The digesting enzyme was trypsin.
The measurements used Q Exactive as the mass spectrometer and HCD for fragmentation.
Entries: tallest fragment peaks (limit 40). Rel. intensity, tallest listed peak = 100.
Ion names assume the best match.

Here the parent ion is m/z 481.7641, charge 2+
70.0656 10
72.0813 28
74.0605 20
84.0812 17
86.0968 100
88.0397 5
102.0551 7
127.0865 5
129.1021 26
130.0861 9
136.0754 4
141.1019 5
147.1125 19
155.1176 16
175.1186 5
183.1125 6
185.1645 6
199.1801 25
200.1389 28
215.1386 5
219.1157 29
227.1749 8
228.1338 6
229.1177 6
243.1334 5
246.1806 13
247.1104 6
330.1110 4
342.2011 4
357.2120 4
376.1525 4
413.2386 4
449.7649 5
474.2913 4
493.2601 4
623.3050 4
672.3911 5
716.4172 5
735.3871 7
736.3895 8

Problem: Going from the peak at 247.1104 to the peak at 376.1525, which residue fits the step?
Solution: The spacing of 129.0421 matches glutamate (E), whose residue mass is 129.0426.

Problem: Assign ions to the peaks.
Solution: imm V 72.0813; imm K-NH3 84.0812; imm L/I 86.0968; imm E 102.0551; y1-H2O 129.1021; y1-NH3 130.0861; y1 147.1125; b2-CH4SO 183.1125; internal-EI-CO 215.1386; a2 219.1157; internal-VE 229.1177; internal-EI 243.1334; y2 246.1806; b2 247.1104; internal-VEI 342.2011; y3-H2O 357.2120; b3 376.1525; parent-CH4SO^2 449.7649; y4 474.2913; y6 716.4172

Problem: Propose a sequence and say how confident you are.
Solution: {"M(ox)VEIVEVK": "99%"}

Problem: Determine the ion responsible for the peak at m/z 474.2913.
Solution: The ion observed at m/z 474.2913 is y4. It represents the last 4 residues (VEVK), charge 1+.

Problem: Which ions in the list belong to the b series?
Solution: b2 and b3.

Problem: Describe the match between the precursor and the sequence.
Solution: By calculation the m/z is 481.7650, which means an error of -1.8 ppm.